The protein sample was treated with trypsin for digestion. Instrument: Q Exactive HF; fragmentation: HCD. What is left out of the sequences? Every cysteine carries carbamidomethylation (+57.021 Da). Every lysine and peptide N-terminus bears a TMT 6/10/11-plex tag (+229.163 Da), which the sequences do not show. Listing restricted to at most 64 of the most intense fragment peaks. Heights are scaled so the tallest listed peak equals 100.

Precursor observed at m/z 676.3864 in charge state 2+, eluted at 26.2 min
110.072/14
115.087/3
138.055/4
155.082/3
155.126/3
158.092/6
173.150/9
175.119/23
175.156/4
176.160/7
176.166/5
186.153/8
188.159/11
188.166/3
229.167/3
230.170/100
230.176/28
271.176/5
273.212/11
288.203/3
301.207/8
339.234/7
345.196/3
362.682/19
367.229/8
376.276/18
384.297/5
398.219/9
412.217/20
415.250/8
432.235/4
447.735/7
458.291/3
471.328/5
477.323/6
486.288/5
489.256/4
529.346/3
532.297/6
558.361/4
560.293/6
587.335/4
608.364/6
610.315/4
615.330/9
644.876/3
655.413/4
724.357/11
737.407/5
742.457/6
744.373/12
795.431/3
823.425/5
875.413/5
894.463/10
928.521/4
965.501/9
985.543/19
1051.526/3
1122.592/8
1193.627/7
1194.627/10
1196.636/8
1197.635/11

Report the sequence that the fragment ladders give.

Converting the precursor at m/z 676.3864 (2+) to neutral mass gives 1350.758 Da.

Take water plus a proton (19.018) as the start and read the y series from the C-terminus:
y1 175.119: +156.101 = R
y2 288.203: +113.084 = L/I
y? 529.346: +241.143 = a gap that fits L/I + Q (order open)
y? 742.457: +213.111 = a gap that fits G + R, or N + V (order open)
y? 928.521: +186.064 = a gap that fits W, or A + D, or E + G (order open)
y? 985.543: +57.022 = G
Intact peptide (MH+) less the final y ion: 366.22 = H with the terminal +229.16

Starting from a proton (1.007), the b series reads from the N-terminus:
b1 367.229: +366.222 = H with the terminal +229.16
b? 610.315: +243.086 = a gap that fits D + Q, or E + N, or G + W (order open)
b? 724.357: +114.042 = N
b? 823.425: +99.068 = V
b? 894.463: +71.038 = A
b? 965.501: +71.038 = A
Spacing between the final b ion and MH+ minus water: 368.25 = residues not identified by this step

The complement of y 288.203 lies 99.07 from b 965.501: V

These steps get as far as HG[186.064 Da]NVAAVLR, leaving the gaps open. Each L may be isoleucine.

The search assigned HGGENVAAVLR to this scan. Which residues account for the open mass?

186.064 = GE (calculated 186.064)
The whole peptide comes to 1350.757 Da, against 1350.758 measured.

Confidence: 99%
Fragment ions: {"intact tag": 230.170, "y1": 175.119, "b6²⁺": 412.217, "y10": 985.543, "b5²⁺": 362.682, "imm(H)": 110.072, "b5": 724.357, "b7": 894.463, "b8": 965.501, "b1": 367.229, "b7²⁺": 447.735, "a1": 339.234, "y7": 742.457, "y1-NH3": 158.092, "y2-NH3": 271.176, "b6": 823.425, "b4": 610.315, "y9": 928.521, "a6": 795.431, "y5": 529.346, "y2": 288.203}
Apparently also in the isolation window: ANAEEMTK (2+), giving y1 376.276, b2 415.250, y2 477.323, b3 486.288, y3 608.364, b4 615.330, y4 737.407, b5 744.373, b6 875.413, y7 1051.526